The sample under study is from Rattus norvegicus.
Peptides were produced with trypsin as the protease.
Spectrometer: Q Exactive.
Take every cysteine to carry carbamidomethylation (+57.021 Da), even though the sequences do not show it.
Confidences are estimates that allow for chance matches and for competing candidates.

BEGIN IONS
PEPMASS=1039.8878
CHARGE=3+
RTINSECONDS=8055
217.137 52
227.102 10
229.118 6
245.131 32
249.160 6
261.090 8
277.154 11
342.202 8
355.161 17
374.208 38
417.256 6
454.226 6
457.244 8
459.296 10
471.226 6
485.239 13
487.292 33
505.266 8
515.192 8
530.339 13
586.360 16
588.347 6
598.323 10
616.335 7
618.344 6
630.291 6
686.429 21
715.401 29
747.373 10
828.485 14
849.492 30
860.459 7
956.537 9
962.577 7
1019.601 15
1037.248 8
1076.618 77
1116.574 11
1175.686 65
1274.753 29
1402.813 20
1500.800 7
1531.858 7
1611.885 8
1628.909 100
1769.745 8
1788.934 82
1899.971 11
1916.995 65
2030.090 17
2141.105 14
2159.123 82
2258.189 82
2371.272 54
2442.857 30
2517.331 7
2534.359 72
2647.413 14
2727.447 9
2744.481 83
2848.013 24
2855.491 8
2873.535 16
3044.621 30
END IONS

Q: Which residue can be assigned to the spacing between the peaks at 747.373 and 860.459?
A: Here the gap is 113.086, a match for leucine or isoleucine (L/I) with its residue mass of 113.084.

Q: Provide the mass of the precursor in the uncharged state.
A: Subtract 1.00728 from the m/z and multiply the result by 3: 3116.642 Da.

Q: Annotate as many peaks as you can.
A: y3 +NRK 417.256, y4 +L 530.339, y6 +GV 686.429, y7 +Y 849.492, y8 +I 962.577, y9 +G 1019.601, y10 +G 1076.618, y11 +V 1175.686, y11++ 588.347, y12 +V 1274.753, y13 +Q 1402.813, y14 +E 1531.858, y15 +P 1628.909, y16 +C 1788.934, y17 +Q 1916.995, y18 +I 2030.090, y19 +E 2159.123, y20 +V 2258.189, y21 +L 2371.272, y22 +Y 2534.359, y23 +I 2647.413, y24 +P 2744.481, y25 +E 2873.535, b2 +LM 245.131, b4 +EP 471.226, b6 +IY 747.373, b7 +L 860.459, y15-NH3 1611.885, y17-NH3 1899.971, y19-H2O 2141.105, y22-NH3 2517.331, y24-NH3 2727.447, y25-H2O 2855.491, a2 217.137, internal EP 227.102, internal VE 229.118, internal IY-CO 249.160, internal ME 261.090, internal IY 277.154, internal LVE 342.202, internal PEQ 355.161, internal PIY 374.208, internal PEQV 454.226, internal PIYL 487.292, internal YLVE 505.266, internal QCPE 515.192, internal PIYLV 586.360, internal PIYLVE 715.401

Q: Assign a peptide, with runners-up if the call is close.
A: LMEPIYLVEIQCPEQVVGGIYGVLNRK (99%)

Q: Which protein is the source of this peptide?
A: Elongation factor 2 (Eef2, P05197), residues 740 to 766; the same sequence is also encoded elsewhere (other genes: 1).

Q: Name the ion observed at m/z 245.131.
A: m/z 245.131 corresponds to b2, i.e. the first 2 residues (LM), charge 1+.